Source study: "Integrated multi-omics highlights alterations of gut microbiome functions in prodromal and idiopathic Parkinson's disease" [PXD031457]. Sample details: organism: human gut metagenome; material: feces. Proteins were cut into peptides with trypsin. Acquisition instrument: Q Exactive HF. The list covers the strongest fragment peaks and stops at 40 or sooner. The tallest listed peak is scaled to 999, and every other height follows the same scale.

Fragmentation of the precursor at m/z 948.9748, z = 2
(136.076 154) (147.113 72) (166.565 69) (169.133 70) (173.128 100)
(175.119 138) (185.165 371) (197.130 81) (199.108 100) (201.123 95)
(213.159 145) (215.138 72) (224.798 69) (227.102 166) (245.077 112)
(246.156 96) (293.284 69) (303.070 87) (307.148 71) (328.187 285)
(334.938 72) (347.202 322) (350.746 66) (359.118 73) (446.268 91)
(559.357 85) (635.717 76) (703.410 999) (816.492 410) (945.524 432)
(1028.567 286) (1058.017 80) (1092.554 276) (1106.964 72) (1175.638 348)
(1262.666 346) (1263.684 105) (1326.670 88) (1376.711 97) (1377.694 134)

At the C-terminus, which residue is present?
Arginine, i.e. R.

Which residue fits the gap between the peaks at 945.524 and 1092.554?
Here the gap is 147.030, a match for methionine (M) with oxidation with its residue mass of 147.035.

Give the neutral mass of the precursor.
Using (m/z − 1.00728) × 2, the mass is 1895.935 Da.

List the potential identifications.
{"LVDENSFM[Oxidation]EIGSLVTAR": "very high, 99%"}

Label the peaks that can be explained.
175.119 [y1], 246.156 [y2], 347.202 [y3], 446.268 [y4], 559.357 [y5], 703.410 [y7], 816.492 [y8], 945.524 [y9], 1092.554 [y10], 1326.670 [y12], 213.159 [b2], 328.187 [b3], 1028.567 [y10-CH4SO], 1175.638 [y11-CH4SO], 1262.666 [y12-CH4SO], 1376.711 [y13-CH4SO], 185.165 [a2], 173.128 [internal SL-CO], 201.123 [internal SL], 245.077 [internal DE], 359.118 [internal DEN], 1263.684 [y12-CH4SO isotope], 1377.694 [y13-CH4SO isotope]